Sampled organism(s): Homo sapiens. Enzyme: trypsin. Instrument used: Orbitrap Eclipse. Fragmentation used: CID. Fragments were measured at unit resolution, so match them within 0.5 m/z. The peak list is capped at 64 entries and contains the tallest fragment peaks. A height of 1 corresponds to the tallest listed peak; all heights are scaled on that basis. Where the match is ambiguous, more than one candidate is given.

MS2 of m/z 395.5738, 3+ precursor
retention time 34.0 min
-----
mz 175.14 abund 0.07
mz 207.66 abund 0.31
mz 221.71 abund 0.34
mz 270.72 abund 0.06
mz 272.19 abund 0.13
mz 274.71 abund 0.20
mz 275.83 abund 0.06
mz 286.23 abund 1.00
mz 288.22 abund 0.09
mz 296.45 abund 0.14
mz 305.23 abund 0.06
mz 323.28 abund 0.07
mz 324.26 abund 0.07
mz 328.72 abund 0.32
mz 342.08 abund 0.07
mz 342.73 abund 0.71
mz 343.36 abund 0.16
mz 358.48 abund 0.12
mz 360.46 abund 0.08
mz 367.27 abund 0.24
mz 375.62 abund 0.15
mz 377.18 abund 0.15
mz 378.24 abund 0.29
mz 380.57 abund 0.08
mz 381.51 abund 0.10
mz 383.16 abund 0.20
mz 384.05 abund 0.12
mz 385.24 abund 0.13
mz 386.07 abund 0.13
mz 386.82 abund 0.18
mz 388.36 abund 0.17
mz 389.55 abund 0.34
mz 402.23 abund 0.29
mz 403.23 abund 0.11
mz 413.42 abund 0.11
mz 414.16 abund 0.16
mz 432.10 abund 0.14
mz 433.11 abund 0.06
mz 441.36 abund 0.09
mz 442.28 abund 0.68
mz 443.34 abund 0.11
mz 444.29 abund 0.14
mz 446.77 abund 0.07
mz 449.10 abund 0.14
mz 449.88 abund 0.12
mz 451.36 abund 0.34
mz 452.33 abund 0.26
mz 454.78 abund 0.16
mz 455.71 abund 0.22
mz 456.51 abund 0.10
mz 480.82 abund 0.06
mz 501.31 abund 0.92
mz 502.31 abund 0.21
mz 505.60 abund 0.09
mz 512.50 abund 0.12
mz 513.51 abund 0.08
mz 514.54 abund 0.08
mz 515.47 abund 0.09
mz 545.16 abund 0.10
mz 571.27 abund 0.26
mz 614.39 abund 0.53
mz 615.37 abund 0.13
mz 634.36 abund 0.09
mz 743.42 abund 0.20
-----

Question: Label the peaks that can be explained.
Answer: 175.14 y1; 221.71 b1^2; 286.23 b2^2; 288.22 y2; 342.73 b3^2; 385.24 y3-NH3; 389.55 p-H2O^3; 402.23 y3; 403.23 y3+i; 442.28 b1; 443.34 b1+i; 501.31 y4; 502.31 y4+i; 571.27 b2; 614.39 y5; 615.37 y5+i; 743.42 y6

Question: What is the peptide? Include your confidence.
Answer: [TMTpro]-HELVNIR
Estimated probability: 99%

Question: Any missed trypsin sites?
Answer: Count: 0.